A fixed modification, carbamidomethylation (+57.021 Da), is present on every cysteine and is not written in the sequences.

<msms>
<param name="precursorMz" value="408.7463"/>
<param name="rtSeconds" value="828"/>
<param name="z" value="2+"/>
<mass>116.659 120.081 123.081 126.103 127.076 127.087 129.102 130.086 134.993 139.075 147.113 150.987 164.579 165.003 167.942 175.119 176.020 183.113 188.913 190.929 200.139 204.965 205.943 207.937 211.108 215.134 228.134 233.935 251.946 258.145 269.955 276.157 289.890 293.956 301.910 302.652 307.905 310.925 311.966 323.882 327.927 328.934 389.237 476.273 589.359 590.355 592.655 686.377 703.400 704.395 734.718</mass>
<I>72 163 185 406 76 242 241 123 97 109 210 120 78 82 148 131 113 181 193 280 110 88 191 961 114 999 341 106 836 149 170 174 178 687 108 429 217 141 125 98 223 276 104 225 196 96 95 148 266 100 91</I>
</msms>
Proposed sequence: LNISIEK (tentative) or INISIEK (tentative)
Precursor neutral mass: 815.478 Da
What each peak is for the first candidate:
129.102,y1-H2O
130.086,y1-NH3
147.113,y1
200.139,a2
211.108,b2-NH3
228.134,b2
258.145,y2-H2O
276.157,y2
389.237,y3
476.273,y4
589.359,y5
686.377,y6-NH3
703.400,y6

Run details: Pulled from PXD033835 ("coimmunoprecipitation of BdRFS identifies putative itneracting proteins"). The material is from Brachypodium distachyon. Sample details: material: leaf; health: healthy; extract: co-immunoprecipitation eluate, in-gel trypsin digest. Protease: trypsin. Instrument: Q Exactive HF; fragmentation: HCD.